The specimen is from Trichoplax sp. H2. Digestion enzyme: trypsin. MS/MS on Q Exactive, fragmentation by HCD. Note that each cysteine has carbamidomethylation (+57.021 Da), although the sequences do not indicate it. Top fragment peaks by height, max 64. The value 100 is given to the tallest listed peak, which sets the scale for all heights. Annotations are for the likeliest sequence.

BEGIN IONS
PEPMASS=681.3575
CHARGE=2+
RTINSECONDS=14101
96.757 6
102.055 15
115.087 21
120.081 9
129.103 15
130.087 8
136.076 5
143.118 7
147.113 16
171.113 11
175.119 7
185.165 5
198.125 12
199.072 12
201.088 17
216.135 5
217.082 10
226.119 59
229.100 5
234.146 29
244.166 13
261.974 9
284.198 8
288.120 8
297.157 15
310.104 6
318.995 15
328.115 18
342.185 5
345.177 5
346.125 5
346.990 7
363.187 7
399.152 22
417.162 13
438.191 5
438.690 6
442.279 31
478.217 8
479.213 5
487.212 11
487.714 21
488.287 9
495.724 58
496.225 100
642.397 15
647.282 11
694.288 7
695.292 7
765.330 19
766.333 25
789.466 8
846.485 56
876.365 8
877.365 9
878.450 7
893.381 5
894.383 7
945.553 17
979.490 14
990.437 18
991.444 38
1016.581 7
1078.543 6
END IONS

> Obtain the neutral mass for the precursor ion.
The expression (m/z − 1.00728) × 2 evaluates to 1360.700 Da.

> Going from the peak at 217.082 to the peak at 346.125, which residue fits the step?
The residue matching the gap of 129.043 is glutamate (E), residue mass 129.043.

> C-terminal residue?
Arginine (R)

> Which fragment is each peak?
175.119 (y1) | 442.279 (y4) | 642.397 (y6) | 789.466 (y7) | 846.485 (y8) | 945.553 (y9) | 217.082 (b2) | 346.125 (b3) | 417.162 (b4) | 199.072 (b2-H2O) | 328.115 (b3-H2O) | 399.152 (b4-H2O) | 102.055 (a1) | 288.120 (internal SEA) | 120.081 (immonium F)

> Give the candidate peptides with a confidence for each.
1) ESEAVGFSIPLGR (very high)